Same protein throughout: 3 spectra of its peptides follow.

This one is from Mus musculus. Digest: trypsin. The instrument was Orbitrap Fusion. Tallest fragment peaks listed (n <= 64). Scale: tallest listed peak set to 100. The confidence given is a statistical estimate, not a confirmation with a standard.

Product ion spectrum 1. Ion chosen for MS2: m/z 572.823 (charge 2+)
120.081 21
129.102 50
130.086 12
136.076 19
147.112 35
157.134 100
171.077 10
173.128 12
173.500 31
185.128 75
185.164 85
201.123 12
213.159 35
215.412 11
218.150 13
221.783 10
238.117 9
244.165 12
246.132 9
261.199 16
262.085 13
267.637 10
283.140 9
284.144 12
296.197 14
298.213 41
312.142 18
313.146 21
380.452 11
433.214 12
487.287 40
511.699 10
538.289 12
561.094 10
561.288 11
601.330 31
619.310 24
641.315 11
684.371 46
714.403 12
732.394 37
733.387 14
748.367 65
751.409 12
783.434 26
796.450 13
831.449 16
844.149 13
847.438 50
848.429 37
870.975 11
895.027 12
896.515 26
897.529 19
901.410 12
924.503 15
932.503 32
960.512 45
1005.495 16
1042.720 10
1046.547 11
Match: AILVM[Oxidation]NPATAK (99%)
Fragment annotation:
y(1) 147.112
y(2) 218.150
y(5) 487.287
y(6) 601.330
y(7) 748.367
y(8) 847.438
y(9) 960.512
b(2) 185.128
b(3) 298.213
y(1)-H2O 129.102
y(1)-NH3 130.086
y(2)-NH3 201.123
y(7)-CH4SO 684.371
y(8)-CH4SO 783.434
y(9)-CH4SO 896.515
a(2) 157.134
int NPA 283.140

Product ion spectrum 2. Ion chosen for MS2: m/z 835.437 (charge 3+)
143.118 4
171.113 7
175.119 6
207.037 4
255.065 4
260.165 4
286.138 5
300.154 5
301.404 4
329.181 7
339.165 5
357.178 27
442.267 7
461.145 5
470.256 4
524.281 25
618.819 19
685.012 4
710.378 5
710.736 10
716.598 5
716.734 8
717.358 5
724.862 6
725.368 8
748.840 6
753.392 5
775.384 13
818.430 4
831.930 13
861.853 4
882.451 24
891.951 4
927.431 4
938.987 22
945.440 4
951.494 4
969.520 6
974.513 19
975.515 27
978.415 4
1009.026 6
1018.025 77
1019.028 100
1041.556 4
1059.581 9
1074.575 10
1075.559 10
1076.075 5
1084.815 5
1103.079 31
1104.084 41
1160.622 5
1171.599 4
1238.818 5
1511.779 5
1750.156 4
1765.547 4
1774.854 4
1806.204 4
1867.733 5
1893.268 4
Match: ADIGISALTITPDRENVVDFTTR (99%)
Fragment annotation:
y(1) 175.119
y(4) 524.281
y(8) 951.494
y(10)++ 618.819
y(12)++ 724.862
y(13)++ 775.384
y(14)++ 831.930
y(15)++ 882.451
y(16)++ 938.987
y(17)++ 974.513
y(18)++ 1018.025
y(19)++ 1074.575
y(20)++ 1103.079
b(3) 300.154
b(4) 357.178
b(5) 470.256
y(18)-H2O++ 1009.026
b(4)-H2O 339.165
a(4) 329.181
a(5) 442.267
int IG-CO 143.118
int IG 171.113
int DIG 286.138
y(12)++ isotope 725.368

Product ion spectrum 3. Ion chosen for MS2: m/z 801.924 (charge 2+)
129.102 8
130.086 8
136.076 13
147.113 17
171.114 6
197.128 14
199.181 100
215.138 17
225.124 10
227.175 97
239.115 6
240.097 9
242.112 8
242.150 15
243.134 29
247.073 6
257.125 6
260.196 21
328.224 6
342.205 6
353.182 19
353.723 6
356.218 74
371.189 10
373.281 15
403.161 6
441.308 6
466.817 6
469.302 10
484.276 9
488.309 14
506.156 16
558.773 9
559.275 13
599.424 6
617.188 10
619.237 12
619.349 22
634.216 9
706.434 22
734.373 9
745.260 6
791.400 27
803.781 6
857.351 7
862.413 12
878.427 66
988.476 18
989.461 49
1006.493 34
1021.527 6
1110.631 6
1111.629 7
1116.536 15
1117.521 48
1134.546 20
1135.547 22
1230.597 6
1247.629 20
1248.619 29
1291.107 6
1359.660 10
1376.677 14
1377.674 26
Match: ILELQQSGDMDILK (99%)
Fragment annotation:
y(1) 147.113
y(2) 260.196
y(3) 373.281
y(4) 488.309
y(5) 619.349
y(6) 734.373
y(7) 791.400
y(8) 878.427
y(9) 1006.493
y(10) 1134.546
y(11) 1247.629
y(12) 1376.677
b(2) 227.175
b(3) 356.218
b(4) 469.302
y(1)-H2O 129.102
y(1)-NH3 130.086
y(9)-H2O 988.476
y(9)-NH3 989.461
y(10)-H2O 1116.536
y(10)-NH3 1117.521
y(10)-H2O++ 558.773
y(11)-NH3 1230.597
a(2) 199.181
a(3) 328.224
a(4) 441.308
int LE-CO 215.138
int LE-H2O 225.124
int LQ 242.150
int LE 243.134
int DM 247.073
int QQ 257.125
int DIL 342.205
int LELQ 484.276
y(10) isotope 1135.547

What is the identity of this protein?
Glutamate receptor ionotropic, delta-2 (Grid2, Q61625).

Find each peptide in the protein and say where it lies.
AILVMNPATAK (230-240), ADIGISALTITPDRENVVDFTTR (517-539), ILELQQSGDMDILK (788-801).

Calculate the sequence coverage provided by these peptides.
48 of the 1007 residues, or 5%.